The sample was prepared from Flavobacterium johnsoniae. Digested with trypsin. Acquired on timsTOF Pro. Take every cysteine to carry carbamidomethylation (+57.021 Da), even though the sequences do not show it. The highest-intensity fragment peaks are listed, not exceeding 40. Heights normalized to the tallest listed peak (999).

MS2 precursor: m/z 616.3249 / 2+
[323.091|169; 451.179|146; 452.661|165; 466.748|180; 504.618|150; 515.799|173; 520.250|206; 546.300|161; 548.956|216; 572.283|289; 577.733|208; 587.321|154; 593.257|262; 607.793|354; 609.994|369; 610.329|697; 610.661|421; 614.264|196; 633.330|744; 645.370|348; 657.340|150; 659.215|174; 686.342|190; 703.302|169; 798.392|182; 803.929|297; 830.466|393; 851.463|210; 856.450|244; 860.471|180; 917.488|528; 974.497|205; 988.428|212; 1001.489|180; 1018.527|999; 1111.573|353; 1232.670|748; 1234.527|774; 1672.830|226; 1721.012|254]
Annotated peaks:
546.300: y5
645.370: y6
686.342: b7
917.488: y9
1001.489: y10-NH3
1018.527: y10
Potential peptides:
- NVTSGQVNGVTR	90%
Modified residues: none; Calculated monoisotopic mass: 1230.6317 Da; Mass error: +2.9 ppm; Matched intensity: 20%; Bonds covered: 4 of 11; Protein: PA14 domain-containing protein (Fjoh_0806, A5FLT6); Precursor neutral mass: 1230.635 Da